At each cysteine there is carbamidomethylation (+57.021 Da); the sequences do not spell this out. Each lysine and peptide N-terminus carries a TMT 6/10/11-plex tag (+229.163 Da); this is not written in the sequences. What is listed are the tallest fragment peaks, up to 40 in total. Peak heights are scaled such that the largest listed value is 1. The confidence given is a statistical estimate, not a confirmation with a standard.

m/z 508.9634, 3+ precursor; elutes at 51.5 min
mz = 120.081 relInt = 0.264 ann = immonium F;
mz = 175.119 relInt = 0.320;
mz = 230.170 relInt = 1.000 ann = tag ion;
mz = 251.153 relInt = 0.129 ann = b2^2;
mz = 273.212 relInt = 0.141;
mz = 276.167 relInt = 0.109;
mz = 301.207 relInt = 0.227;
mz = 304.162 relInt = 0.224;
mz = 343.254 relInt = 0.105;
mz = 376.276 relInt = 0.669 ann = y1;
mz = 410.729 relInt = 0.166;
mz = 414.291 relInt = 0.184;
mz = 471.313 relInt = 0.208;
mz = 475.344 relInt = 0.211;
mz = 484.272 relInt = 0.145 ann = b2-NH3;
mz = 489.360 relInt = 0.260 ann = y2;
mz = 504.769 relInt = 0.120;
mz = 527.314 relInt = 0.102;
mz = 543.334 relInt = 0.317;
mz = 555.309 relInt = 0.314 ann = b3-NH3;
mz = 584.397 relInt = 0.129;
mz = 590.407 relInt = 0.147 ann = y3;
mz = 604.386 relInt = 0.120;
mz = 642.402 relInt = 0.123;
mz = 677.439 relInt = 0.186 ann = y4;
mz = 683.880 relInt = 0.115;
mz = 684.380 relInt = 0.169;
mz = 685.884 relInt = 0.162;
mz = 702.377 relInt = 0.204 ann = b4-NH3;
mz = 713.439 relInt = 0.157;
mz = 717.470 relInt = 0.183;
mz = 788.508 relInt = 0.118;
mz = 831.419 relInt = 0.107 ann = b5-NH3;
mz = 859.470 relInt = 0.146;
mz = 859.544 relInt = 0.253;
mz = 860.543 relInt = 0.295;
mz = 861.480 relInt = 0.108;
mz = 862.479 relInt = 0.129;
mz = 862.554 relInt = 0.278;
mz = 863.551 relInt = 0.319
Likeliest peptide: DRAFESTLK - 99%
Elemental formula: C62[13C]8H115N15[15N]2O20
Theoretical neutral mass: 1523.8713 Da
Mass error: -1.9 ppm
Intensity explained: 40%
Source protein: Diacylglycerol kinase eta (Dgkh, D3YXJ0)
Protein positions: 941-949

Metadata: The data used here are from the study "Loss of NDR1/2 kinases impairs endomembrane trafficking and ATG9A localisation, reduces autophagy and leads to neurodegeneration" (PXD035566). The origin of the sample is Mus musculus. The protease used was trypsin. These are HCD spectra acquired on Orbitrap Eclipse.